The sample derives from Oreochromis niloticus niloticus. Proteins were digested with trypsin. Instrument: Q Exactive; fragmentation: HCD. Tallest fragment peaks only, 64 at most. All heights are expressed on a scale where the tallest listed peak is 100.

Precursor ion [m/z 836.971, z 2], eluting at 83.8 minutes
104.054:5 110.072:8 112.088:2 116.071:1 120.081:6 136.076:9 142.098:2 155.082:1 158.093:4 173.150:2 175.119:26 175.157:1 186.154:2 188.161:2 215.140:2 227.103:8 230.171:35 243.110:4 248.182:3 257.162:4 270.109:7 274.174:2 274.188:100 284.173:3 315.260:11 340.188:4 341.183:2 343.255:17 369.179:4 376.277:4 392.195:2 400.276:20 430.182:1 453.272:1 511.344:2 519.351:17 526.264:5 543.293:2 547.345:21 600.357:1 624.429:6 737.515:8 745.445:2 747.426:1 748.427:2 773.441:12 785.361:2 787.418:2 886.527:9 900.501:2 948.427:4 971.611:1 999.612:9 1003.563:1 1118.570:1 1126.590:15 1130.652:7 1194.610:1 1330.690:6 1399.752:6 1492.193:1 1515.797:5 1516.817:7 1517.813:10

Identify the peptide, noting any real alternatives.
{"[TMT6plex]-LGFPEIIMPGDVR": "near certain"}

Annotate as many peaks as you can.
175.12 y1
274.19 y2
543.29 y5
787.42 y7
900.50 y8
1126.59 y10
1330.69 y12
343.26 b1
400.28 b2
547.35 b3
773.44 b5
886.53 b6
999.61 b7
1130.65 b8
1399.75 b11
158.09 y1-NH3
257.16 y2-NH3
526.26 y5-NH3
315.26 a1
519.35 a3
745.45 a5
971.61 a7
155.08 PG internal
227.10 PE internal
270.11 PGD internal
340.19 PEI internal
369.18 PGDV internal
453.27 PEII internal
104.05 Imm-M
112.09 Imm-R-NH3
120.08 Imm-F
230.17 intact tag

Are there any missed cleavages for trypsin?
The peptide contains none.

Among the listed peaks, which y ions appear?
y1, y2, y5, y7, y8, y10 and y12.

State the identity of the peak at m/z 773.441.
The signal at m/z 773.441 is annotated b5: the first 5 residues (LGFPE), charge 1+.

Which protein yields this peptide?
Dedicator of cytokinesis 2 (DOCK2, A0A669DWQ3), residues 376 to 388.